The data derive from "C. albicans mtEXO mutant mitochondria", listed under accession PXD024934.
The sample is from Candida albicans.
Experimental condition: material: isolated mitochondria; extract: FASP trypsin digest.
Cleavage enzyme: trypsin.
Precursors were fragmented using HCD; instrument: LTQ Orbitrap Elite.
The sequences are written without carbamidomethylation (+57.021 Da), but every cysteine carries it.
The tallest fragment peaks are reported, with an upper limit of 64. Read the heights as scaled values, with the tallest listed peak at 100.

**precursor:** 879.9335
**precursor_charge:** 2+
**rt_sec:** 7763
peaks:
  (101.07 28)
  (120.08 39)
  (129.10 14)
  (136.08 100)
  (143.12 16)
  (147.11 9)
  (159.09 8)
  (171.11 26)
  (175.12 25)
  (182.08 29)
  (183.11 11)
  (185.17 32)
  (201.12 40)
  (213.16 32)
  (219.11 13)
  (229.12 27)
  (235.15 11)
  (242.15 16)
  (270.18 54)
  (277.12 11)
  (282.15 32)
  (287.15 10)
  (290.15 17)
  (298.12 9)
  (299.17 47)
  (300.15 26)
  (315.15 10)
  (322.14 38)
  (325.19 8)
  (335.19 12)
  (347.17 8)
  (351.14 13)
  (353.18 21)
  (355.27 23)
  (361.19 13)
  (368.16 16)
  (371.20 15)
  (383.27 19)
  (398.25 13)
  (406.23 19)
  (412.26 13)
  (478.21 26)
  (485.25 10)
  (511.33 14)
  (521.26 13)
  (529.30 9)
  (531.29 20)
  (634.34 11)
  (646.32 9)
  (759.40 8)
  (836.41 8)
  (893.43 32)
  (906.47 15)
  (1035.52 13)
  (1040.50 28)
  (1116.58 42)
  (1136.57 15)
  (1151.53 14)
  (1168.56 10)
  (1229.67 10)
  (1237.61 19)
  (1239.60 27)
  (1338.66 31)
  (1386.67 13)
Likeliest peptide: SAYVTTTEFLDAVADR
Confidence: high, 99%
Mods: none
Molecular formula: C77H119N19O28
Calculated monoisotopic mass: 1757.8472 Da
Error: +3.0 ppm
Backbone bonds with an ion: 12 of 15
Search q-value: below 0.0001
Taxon: Candida albicans
Neutral mass: 1757.852 Da
Residues whose order the peaks leave open: S1-Y3, A12-V13
Explained peaks: 175.12 -> y1 | 290.15 -> y2 | 361.19 -> y3 | 531.29 -> y5 | 646.32 -> y6 | 759.40 -> y7 | 906.47 -> y8 | 1035.52 -> y9 | 1136.57 -> y10 | 1237.61 -> y11 | 1338.66 -> y12 | 322.14 -> b3 | 242.15 -> internal AVA | 120.08 -> Imm-F | 136.08 -> Imm-Y